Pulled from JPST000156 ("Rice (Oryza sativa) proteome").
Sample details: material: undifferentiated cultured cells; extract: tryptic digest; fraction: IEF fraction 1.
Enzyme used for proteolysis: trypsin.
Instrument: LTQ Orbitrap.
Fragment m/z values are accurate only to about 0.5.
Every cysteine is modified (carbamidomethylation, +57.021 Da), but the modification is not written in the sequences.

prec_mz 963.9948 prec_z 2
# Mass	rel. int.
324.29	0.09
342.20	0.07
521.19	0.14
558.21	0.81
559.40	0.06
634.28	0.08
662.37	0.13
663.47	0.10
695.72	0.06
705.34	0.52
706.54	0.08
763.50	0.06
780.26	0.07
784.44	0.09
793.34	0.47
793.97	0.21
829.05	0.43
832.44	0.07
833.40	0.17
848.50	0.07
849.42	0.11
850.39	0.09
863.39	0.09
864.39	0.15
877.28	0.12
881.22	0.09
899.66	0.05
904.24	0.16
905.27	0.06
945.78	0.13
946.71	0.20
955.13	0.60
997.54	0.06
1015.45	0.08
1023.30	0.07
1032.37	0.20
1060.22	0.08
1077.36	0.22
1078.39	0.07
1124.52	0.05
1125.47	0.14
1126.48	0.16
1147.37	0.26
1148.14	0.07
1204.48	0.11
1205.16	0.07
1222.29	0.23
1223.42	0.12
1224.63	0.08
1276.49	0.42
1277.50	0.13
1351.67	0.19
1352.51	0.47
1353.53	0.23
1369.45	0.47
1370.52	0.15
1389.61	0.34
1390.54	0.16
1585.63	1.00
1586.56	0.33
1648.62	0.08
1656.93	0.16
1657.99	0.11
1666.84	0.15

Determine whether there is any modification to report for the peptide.
No modification to report.

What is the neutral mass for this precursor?
Neutral mass = 2 × (m/z − 1.00728) = 1925.975 Da.

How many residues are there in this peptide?
It has 19 residues.

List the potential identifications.
QAAAPVIEDQAQFPSLGGK, probability 0.99

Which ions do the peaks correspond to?
1585.63 y15 | 558.21 y6 | 955.13 p-H2O^2 | 705.34 y7 | 1369.45 b13 | 793.34 y15^2 | 1352.51 b13-NH3 | 829.05 y16^2 | 1276.49 y12 | 1389.61 y13 | 1586.56 y15 iso1 | 1147.37 y11 | 1353.53 b13-NH3 iso1 | 1222.29 b12 | 1077.36 b11-NH3 | 1032.37 y10 | 1351.67 b13-H2O | 833.40 y8 | 1390.54 y13 iso1 | 1656.93 y16 | 904.24 y9 | 864.39 y17^2 | 1370.52 b13 iso1 | 1666.84 b16 | 521.19 b6-NH3 | 1277.50 y12 iso1 | 1223.42 b12 iso1 | 877.28 b9-H2O | 1204.48 b12-H2O | 1657.99 y16 iso1 | 784.44 y15-H2O^2 | 634.28 b7-NH3 | 1015.45 y10-NH3 | 1648.62 b16-H2O | 1023.30 b10 | 1078.39 b11-NH3 iso1 | 342.20 b4 | 780.26 b8 | 695.72 y13^2 | 763.50 b8-NH3 | 559.40 y6 iso1 | 905.27 y9 iso1 | 899.66 y18^2

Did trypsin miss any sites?
None.

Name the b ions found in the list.
b4, b8, b10, b12, b13 and b16.